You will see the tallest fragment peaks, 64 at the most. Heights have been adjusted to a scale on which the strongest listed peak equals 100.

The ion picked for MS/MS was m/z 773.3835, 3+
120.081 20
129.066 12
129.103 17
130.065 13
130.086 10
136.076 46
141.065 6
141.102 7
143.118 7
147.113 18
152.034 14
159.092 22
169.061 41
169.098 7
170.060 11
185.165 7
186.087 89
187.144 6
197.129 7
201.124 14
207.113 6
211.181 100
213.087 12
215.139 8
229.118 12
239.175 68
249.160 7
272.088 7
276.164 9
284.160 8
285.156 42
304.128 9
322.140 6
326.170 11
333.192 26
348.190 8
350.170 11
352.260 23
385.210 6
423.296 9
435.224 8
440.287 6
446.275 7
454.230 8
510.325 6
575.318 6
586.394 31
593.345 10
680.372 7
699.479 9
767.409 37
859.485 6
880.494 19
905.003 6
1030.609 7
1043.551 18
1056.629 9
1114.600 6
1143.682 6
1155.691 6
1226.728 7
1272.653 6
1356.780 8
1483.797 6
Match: GQVIDSSMVEGTAYLSSFLWK
Assignment confidence: 99%
Mods: none; Monoisotopic mass: 2317.1300 Da; Mass error: -0.6 ppm; Share of listed intensity explained: 49%; Cleavages seen: 12 of 20; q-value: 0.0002; Precursor neutral mass: 2317.129 Da; Stretches of unproven order: G1-Q2, I4-E10, G11-T12
Marked peaks:
m/z 120.08: imm(F)
m/z 129.10: y1-18
m/z 130.09: y1-17
m/z 136.08: imm(Y)
m/z 147.11: y1
m/z 159.09: imm(W)
m/z 169.06: b2-17
m/z 186.09: b2
m/z 201.12: internal LS
m/z 229.12: internal ID
m/z 285.16: b3
m/z 304.13: internal SSF-18
m/z 322.14: internal SSF
m/z 333.19: y2
m/z 348.19: internal AYL
m/z 435.22: internal AYLS
m/z 446.28: y3
m/z 593.35: y4
m/z 680.37: y5
m/z 767.41: y6
m/z 880.49: y7
m/z 1043.55: y8
m/z 1114.60: y9
m/z 1272.65: y11

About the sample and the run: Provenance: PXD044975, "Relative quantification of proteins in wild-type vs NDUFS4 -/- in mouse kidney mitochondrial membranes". The specimen is from Mus musculus. The sample: material: kidney mitochondrial membranes; genotype: wild type; health: healthy; time: age 4-5 weeks. The peptides come from proteins digested with trypsin. Instrument: Q Exactive HF (fragmentation by HCD).